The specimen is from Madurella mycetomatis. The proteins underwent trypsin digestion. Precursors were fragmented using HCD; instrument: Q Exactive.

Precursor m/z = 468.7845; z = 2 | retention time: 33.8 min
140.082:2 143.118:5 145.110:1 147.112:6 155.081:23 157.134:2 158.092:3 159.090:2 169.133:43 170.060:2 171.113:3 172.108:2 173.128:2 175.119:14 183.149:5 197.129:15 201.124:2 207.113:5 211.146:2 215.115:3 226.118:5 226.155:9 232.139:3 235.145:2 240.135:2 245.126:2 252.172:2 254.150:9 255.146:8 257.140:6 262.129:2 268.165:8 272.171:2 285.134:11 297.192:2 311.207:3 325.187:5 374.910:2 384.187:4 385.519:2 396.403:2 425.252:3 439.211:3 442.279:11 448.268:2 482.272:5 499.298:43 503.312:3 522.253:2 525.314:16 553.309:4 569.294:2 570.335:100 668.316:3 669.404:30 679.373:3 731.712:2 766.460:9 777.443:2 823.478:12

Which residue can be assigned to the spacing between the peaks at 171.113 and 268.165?
Peak-to-peak difference 97.052; matches proline (P), residue mass 97.053.

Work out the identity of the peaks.
y1 +R (175.119) | y2 +G (232.139) | y4 +PL (442.279) | y5 +G (499.298) | y6 +A (570.335) | y7 +V (669.404) | y8 +P (766.460) | y9 +G (823.478) | b2 +LG (171.113) | b3 +P (268.165) | y1-NH3 (158.092) | y2-NH3 (215.115) | y4-NH3 (425.252) | y5-NH3 (482.272) | y6-NH3 (553.309) | a2 (143.118) | int GP (155.081) | int PV-CO (169.133) | int PL-CO (183.149) | int PV (197.129) | int PL (211.146) | int AGP (226.118) | int GPV (254.150) | int GPVA (325.187)

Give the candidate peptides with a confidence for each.
LGPVAGPLGR
Estimated confidence: 99%

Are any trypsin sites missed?
Zero.

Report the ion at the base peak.
The ion y6 accounts for m/z 570.335: the last 6 residues (AGPLGR), charge 1+.